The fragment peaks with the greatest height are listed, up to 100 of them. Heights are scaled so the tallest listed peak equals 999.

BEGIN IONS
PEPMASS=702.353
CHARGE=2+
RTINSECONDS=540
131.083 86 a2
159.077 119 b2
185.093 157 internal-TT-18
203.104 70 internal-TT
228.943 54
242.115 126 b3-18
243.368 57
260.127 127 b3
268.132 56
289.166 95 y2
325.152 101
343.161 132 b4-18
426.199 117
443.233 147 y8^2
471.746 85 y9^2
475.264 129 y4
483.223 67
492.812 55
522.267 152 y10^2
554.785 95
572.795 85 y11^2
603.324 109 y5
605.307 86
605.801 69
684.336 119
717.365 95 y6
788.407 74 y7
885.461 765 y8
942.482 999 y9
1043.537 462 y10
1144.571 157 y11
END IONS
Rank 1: SATTTGPANQSVNR
Confidence: confident
Mods: none; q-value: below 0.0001; Precursor neutral mass: 1402.691 Da; Order not fixed by the main ion series: S1-A2, S11-V12, N13-R14

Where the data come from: Recorded for this sample: material: cells; genotype: wild type; treatment: electron donor: methanol; dose: 20 mM; medium: sulfate basal medium with cobalt and vitamin B12; time: mid-exponential phase. Enzyme: trypsin. Fragmentation was carried out by HCD, with Orbitrap Exploris 480 as the instrument.